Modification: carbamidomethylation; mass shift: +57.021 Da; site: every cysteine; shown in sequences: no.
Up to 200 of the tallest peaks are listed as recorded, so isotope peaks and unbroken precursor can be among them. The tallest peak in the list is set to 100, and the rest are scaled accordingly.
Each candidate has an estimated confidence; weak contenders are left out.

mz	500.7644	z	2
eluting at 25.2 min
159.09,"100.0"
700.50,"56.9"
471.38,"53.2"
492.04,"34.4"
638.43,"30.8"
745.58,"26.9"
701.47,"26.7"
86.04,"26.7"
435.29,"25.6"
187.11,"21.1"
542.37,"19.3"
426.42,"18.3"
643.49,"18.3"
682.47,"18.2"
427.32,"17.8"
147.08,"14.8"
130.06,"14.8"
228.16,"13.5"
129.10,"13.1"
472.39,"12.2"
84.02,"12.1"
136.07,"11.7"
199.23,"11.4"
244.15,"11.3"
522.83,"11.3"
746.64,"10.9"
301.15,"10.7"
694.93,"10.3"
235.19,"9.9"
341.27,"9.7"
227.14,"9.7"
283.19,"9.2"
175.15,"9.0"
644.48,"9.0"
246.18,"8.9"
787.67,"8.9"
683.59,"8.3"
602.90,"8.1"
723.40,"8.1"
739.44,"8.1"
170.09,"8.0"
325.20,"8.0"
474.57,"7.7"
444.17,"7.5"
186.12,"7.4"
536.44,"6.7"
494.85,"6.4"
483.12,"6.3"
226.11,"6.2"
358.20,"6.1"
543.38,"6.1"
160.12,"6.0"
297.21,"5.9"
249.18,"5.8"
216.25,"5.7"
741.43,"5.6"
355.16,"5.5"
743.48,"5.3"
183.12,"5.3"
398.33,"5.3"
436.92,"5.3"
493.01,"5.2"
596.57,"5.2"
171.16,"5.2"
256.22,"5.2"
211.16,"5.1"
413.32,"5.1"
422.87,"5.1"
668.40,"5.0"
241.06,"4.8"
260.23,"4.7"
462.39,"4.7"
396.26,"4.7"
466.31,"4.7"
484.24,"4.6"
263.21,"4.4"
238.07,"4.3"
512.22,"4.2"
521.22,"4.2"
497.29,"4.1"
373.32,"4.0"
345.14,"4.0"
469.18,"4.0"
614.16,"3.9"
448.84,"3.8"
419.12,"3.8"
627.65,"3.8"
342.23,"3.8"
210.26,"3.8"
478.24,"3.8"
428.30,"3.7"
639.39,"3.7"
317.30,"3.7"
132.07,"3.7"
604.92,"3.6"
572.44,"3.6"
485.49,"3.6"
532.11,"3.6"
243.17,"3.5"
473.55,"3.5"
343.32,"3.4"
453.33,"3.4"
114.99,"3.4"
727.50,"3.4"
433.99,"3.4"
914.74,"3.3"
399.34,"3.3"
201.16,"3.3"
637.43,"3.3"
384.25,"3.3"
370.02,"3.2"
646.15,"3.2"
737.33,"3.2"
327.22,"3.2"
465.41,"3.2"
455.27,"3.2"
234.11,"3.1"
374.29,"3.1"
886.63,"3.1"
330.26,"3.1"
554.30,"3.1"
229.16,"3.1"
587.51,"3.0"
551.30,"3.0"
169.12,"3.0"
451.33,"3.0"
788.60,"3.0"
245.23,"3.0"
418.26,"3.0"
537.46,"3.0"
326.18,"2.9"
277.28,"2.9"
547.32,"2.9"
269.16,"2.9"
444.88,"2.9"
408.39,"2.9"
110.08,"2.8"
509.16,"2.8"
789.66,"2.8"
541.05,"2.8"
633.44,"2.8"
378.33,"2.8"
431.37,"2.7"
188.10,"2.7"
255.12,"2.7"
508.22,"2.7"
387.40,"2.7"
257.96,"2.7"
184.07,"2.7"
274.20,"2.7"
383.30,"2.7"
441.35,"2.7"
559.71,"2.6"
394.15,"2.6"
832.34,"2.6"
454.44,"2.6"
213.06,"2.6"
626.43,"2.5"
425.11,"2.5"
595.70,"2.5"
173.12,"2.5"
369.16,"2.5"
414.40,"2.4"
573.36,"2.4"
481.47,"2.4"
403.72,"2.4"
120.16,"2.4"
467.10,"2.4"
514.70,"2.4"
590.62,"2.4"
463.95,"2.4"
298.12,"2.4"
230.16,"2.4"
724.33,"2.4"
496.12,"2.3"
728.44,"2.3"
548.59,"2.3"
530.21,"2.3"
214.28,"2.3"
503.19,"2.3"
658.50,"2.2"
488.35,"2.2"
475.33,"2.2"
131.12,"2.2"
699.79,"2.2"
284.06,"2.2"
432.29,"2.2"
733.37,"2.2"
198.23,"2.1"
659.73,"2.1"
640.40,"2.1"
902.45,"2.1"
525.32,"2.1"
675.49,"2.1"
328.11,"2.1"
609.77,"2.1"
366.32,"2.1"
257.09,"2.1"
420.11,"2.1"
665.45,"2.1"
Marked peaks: {"147.08": "y1 +K", "246.18": "y2 +V", "317.30": "y3 +A", "471.38": "y5 +PG", "542.37": "y6 +A", "643.49": "y7 +T", "700.50": "y8 +G", "301.15": "b3 +GGW", "358.20": "b4 +G", "129.10": "y1-H2O", "228.16": "y2-H2O", "682.47": "y8-H2O", "283.19": "b3-H2O", "330.26": "a4", "492.04": "precursor-H2O++", "159.09": "imm(W)", "472.39": "y5 13C", "543.38": "y6 13C", "644.48": "y7 13C", "683.59": "y8-H2O 13C", "701.47": "y8 13C"}
Peptide call: GGWGTAPGAVK, 99%
Modified residues: none
Elemental formula: C45H69N13O13
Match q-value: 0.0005
Protein: Acyltransferase domain-containing protein (TGME49_240860, A0A125YWP9)
Protein positions: 143-153

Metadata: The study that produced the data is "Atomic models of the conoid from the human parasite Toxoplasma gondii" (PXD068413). Sample organism: Toxoplasma gondii. The proteins underwent trypsin digestion. The mass spectrometer was Orbitrap Eclipse. The fragment scans are low resolution (about ±0.5 m/z).